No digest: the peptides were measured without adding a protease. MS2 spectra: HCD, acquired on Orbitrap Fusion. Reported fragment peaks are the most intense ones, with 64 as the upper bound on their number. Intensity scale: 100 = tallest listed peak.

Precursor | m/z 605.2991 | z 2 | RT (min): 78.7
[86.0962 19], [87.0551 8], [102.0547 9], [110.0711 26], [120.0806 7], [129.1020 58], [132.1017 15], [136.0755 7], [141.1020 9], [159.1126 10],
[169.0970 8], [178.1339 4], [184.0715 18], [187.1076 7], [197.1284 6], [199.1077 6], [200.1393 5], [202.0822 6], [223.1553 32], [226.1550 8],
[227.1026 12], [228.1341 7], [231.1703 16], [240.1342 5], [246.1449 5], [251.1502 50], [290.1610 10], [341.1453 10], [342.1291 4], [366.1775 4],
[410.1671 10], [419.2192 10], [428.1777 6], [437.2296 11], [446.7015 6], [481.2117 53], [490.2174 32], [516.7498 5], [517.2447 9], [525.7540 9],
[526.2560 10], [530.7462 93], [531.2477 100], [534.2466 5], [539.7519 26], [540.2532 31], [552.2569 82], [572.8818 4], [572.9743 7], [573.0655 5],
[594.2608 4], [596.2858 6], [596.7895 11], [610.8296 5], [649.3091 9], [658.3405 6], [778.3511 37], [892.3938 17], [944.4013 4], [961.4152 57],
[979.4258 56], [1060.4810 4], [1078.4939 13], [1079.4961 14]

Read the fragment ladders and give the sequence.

A precursor at m/z 605.2991 with charge 2+ means a neutral mass of 1208.584 Da.

y ladder (C-terminus first), start = water + proton (19.018):
y1 132.1017: +113.0839 = L/I
y2 231.1703: +99.0686 = V
y? 658.3405: +427.1702 = residues not identified by this step
MH+ - last y ion: 551.25 = residues not identified by this step

b series, read from the N-terminus, beginning at a proton (1.007):
b2 251.1502: +250.1429 = perhaps H + L/I (order unknown)
b3 437.2296: +186.0794 = W
b4 552.2569: +115.0273 = D
b5 649.3091: +97.0522 = P
b6 778.3511: +129.0420 = E
b7 892.3938: +114.0427 = N
b8 979.4258: +87.0320 = S
b9 1078.4939: +99.0681 = V
End of the b ladder to MH+ - H2O: 113.09 = L/I

Together the steps give <gap 250.1429>WDPENSVL, with each open stretch written as its mass. I and L are not distinguished.

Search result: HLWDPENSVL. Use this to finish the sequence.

- HL: calculated 250.143, observed 250.1429
Whole peptide: calculated 1208.583 Da, measured 1208.584.

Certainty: confident
Peak assignments:
ion	m/z
immonium L/I	86.0962
immonium N	87.0551
immonium E	102.0547
immonium H	110.0711
y1	132.1017
internal SV-CO	159.1126
internal SV-H2O	169.0970
internal NS-H2O	184.0715
internal SV	187.1076
internal PE-CO	199.1077
internal NS	202.0822
a2	223.1553
internal PE	227.1026
y2	231.1703
b2	251.1502
internal PEN	341.1453
internal DPE	342.1291
b3-H2O	419.2192
internal PENS	428.1777
b3	437.2296
b7²⁺	446.7015
b8-H2O²⁺	481.2117
b8²⁺	490.2174
b9-H2O²⁺	530.7462
b9-H2O²⁺ M+1	531.2477
b4-H2O	534.2466
b9²⁺	539.7519
b9²⁺ M+1	540.2532
b4	552.2569
parent-NH3²⁺	596.7895
b5	649.3091
y6	658.3405
b6	778.3511
b7	892.3938
b8-H2O	961.4152
b8	979.4258
b9-H2O	1060.4810
b9	1078.4939
b9 M+1	1079.4961